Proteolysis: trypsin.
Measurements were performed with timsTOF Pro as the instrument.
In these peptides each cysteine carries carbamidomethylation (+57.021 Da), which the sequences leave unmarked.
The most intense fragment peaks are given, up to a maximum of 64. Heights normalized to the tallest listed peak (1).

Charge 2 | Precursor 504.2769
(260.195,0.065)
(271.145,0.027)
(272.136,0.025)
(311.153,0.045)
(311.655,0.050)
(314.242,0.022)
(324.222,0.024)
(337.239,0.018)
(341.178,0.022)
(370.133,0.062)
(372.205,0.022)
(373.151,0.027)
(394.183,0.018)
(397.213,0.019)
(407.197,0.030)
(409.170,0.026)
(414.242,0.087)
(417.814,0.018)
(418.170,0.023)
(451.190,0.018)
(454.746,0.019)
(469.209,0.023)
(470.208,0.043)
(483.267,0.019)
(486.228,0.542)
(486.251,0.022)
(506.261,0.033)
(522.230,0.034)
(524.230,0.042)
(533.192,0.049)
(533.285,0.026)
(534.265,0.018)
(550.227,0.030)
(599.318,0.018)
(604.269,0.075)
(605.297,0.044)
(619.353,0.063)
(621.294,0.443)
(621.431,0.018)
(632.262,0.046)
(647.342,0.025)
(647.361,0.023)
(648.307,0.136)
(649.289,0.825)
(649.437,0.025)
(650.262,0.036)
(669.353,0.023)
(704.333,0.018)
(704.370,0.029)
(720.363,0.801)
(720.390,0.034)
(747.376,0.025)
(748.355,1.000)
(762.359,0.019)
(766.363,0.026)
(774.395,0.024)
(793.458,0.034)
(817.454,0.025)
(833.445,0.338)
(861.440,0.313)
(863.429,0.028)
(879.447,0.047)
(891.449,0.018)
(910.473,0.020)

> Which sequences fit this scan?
{"VDRDYVLK": "99%"}

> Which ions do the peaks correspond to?
y2	260.195
y6	793.458
y7++	454.746
b4	486.228
b5	649.289
b6	748.355
b7	861.440
y7-NH3	891.449
b5-NH3	632.262
a5	621.294
a6	720.363
a7	833.445
internal RDYV	534.265

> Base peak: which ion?
The peak at m/z 748.355 is the ion b6, which here means the first 6 residues (VDRDYV), charge 1+.

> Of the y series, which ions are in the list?
y2, y6 and y7.